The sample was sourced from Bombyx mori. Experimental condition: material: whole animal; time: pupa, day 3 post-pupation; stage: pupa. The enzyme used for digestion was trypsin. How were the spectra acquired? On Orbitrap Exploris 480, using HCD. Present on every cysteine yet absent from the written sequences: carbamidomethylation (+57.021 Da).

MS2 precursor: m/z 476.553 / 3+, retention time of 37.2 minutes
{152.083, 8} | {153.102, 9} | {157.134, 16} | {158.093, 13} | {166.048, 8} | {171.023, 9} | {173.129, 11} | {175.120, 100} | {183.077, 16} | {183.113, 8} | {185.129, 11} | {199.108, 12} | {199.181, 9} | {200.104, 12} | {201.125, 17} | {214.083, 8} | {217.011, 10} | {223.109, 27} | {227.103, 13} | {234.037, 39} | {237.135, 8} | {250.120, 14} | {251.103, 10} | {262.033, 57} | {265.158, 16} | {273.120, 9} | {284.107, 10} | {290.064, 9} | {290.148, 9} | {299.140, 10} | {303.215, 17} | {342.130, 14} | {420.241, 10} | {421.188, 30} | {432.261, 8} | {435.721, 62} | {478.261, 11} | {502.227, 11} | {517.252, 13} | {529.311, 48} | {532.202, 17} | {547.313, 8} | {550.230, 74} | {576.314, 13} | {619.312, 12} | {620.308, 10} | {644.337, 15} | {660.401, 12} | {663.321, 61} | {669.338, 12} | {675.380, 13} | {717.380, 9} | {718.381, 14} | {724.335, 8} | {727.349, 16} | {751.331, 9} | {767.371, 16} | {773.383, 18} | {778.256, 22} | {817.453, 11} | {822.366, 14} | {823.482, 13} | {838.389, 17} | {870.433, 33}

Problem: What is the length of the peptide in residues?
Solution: It has 12 residues.

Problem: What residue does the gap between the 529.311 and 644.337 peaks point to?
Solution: A difference of 115.026 is observed; it matches aspartate (D), residue mass 115.027.

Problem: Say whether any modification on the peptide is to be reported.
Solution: No, there is none to report.

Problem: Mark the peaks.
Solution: 175.120 is y1, 303.215 is y2, 432.261 is y3, 529.311 is y4, 265.158 is y4(2+), 644.337 is y5, 773.383 is y6, 870.433 is y7, 435.721 is y7(2+), 517.252 is y8(2+), 158.093 is y1-NH3, 214.083 is b3-H2O, 342.130 is internal PED

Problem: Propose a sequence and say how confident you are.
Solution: GSSYYPEDPEKR
Probability correct: 99%

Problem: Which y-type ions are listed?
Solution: y1, y2, y3, y4, y5, y6, y7 and y8.

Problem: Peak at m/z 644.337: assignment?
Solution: m/z 644.337 = y5; the last 5 residues (DPEKR), charge 1+.

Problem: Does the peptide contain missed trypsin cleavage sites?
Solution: The count is 1, after K11.